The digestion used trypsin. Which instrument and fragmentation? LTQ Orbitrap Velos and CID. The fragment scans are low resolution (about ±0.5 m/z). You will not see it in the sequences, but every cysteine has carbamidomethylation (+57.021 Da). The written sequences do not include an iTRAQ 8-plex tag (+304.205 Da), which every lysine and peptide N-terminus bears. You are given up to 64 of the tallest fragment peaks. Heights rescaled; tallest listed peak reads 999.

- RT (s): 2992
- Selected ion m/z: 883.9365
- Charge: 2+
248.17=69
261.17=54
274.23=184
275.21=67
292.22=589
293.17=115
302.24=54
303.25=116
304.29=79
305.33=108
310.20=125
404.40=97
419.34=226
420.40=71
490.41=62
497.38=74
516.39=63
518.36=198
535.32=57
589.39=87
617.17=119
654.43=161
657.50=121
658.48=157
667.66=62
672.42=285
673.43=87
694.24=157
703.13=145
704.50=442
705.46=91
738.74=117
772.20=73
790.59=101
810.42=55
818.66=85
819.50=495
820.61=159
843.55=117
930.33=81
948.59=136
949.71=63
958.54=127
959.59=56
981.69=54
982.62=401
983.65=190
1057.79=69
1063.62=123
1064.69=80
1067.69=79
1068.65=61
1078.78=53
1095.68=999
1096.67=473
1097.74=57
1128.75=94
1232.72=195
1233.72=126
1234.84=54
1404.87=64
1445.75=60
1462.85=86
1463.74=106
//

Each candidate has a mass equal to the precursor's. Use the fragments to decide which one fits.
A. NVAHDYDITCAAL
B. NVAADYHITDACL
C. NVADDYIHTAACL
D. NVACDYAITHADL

It's C: NVADDYIHTAACL. Matched b and y fragment ions: 9 for A, 8 for B, 19 for C and 4 for D.

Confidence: 99%
Fragment matches:
292.22 y2
535.32 y5
672.42 y6
948.59 y8
1063.62 y9
419.34 b1
518.36 b2
589.39 b3
704.50 b4
819.50 b5
982.62 b6
1095.68 b7
1232.72 b8
1404.87 b10
703.13 b10^2
818.66 b12^2
274.23 y2-18
654.43 y6-18
1078.78 b7-17
490.41 a2
1067.69 a7
420.40 b1 iso1
673.43 y6 iso1
705.46 b4 iso1
820.61 b5 iso1
949.71 y8 iso1
983.65 b6 iso1
1064.69 y9 iso1
1096.67 b7 iso1
1233.72 b8 iso1